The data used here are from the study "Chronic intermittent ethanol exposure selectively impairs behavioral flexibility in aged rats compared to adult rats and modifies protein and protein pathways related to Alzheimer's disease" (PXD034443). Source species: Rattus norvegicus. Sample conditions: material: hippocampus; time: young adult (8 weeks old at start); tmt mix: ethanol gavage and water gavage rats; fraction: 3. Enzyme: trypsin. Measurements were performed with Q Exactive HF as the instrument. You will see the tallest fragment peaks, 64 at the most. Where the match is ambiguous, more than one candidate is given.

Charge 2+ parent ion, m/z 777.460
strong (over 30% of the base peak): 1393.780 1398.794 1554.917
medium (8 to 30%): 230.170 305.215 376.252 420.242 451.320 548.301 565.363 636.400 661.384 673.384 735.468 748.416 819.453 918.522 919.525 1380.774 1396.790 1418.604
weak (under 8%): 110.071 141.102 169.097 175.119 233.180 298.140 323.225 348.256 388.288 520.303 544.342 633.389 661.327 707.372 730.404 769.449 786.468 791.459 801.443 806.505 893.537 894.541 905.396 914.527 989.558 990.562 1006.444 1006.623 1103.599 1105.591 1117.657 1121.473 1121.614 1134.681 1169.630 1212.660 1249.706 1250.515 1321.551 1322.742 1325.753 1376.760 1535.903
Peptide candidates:
  [+304.2071]-DQLSAVANK[+304.2071] (very strong, 99%)
Modifications: a TMTpro tag on the N-terminus and a TMTpro tag on K9 | Elemental formula: C55[13C]14H118N14[15N]4O21 | Explained intensity: 35% | Bonds covered: 8 of 8 | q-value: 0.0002 | Protein match: COMM domain containing 9 (Commd9, Q3MIE7) | Location: 203-211 | Measured neutral mass: 1552.905 Da
Fragment ions:
- intact tag, 305.22
- b1, 420.24
- y1, 451.32
- a2, 520.30
- b2, 548.30
- y2, 565.36
- a3, 633.39
- y3, 636.40
- b3, 661.38
- b4-H2O, 730.40
- y4, 735.47
- b4, 748.42
- a5, 791.46
- b5-H2O, 801.44
- y5, 806.51
- b5, 819.45
- y6, 893.54
- y6 M+1, 894.54
- b6, 918.52
- b7, 989.56
- y7, 1006.62
- b8, 1103.60
- y8-NH3, 1117.66
- y8, 1134.68